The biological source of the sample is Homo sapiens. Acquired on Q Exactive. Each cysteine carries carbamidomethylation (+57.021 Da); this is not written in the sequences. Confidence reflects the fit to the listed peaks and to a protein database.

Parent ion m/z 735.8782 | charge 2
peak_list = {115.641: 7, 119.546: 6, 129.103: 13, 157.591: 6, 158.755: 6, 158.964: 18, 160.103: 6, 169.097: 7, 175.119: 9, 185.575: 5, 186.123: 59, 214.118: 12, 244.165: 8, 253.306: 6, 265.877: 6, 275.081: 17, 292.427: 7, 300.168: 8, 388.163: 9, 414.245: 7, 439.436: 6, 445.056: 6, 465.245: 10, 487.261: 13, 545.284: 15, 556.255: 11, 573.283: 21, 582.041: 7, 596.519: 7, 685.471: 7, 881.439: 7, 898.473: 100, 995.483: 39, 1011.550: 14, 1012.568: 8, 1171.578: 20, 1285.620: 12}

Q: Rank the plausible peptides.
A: GKNCLPVNTPQSR
How sure: 99%

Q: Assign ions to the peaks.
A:
169.097 → b2-NH3+
175.119 → y1+
186.123 → b2+
214.118 → internal-VN
275.081 → internal-NC
300.168 → b3+
388.163 → internal-NCL
487.261 → y4+
545.284 → a5+
556.255 → b5-NH3+
573.283 → b5+
881.439 → y8-NH3+
898.473 → y8+
1011.550 → y9+
1012.568 → y9+ 13C
1171.578 → y10+
1285.620 → y11+

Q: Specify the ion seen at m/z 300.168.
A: It is b3+ at m/z 300.168: the first 3 residues (GKN), charge 1+.